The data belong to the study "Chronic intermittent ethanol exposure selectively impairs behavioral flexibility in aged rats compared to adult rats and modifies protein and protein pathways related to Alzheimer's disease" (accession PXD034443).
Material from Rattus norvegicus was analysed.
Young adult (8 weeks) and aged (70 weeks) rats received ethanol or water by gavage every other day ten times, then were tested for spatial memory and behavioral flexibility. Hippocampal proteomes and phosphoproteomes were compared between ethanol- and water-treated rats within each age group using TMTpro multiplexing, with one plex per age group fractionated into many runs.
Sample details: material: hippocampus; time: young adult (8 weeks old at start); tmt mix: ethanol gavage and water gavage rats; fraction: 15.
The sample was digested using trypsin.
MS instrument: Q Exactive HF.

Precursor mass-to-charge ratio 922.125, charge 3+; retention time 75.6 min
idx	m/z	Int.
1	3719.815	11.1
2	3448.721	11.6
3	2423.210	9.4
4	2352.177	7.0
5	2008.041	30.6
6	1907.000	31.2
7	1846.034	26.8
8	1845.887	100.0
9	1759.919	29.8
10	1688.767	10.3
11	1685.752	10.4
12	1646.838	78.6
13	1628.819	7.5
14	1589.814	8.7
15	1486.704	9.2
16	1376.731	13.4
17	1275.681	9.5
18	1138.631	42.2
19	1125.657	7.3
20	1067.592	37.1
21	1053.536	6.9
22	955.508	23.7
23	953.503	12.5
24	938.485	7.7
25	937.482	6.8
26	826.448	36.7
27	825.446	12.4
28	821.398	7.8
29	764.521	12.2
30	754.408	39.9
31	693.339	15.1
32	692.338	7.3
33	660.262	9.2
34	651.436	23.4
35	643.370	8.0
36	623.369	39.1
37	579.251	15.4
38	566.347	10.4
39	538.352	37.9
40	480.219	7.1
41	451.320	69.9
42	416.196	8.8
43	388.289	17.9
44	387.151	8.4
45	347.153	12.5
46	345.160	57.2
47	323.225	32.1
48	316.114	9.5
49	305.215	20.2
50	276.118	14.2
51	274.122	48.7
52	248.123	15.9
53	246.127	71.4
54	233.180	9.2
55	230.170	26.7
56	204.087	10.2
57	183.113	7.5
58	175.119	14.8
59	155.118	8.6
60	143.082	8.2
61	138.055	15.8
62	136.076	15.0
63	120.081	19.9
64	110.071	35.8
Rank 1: C(cam)LAAEDVTFIGPDTHAIQAMGDK(tmtpro)
Estimated probability: 90%
Modifications: carbamidomethylation on C1 and a TMTpro tag on K23
Elemental formula: C113[13C]7H191N29[15N]2O39S2
Calculated monoisotopic mass: 2763.3532 Da
Bond coverage: 10 of 22
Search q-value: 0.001
Neutral mass: 2763.353 Da
Fragment assignments: 110.071 = imm(H), 120.081 = imm(F), 246.127 = a2, 274.122 = b2, 305.215 = tag ion, 316.114 = int AED, 345.160 = b3, 387.151 = int AAED, 416.196 = b4, 451.320 = y1, 566.347 = y2, 623.369 = y3, 660.262 = b6, 754.408 = y4, 825.446 = y5, 953.503 = y6